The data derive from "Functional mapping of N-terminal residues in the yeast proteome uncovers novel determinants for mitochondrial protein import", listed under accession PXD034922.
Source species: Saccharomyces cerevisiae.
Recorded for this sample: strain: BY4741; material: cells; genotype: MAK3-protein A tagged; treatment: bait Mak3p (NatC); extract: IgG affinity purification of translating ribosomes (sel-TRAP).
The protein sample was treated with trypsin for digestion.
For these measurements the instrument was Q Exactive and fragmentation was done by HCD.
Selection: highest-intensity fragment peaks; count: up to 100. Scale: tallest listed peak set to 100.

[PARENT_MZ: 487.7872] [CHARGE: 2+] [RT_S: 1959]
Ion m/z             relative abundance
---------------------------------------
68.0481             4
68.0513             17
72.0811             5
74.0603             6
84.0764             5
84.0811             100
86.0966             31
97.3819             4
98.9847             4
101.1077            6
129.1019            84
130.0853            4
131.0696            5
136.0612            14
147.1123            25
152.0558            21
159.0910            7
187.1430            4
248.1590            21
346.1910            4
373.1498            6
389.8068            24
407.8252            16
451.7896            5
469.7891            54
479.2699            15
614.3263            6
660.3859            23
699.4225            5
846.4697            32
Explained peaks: 84.08 Imm-K-NH3 | 129.10 y1-H2O | 846.47 y7 | 86.10 Imm-L/I | 147.11 y1 | 660.39 y6 | 248.16 y2 | 479.27 prec-NH3²⁺ | 159.09 Imm-W | 614.33 b5 | 101.11 a1 | 74.06 Imm-T | 373.15 WAD internal | 130.09 y1-NH3
Peptide: KWADIITK
Match probability: 0.99
Mods: none
Molecular formula: C46H75N11O12
Mass error: +0.2 ppm
Intensity explained: 66%
Bond coverage: 5 of 7
Source protein: Protein SCP160 (SCP160, P06105)
Location: 708-715
Neutral mass: 973.560 Da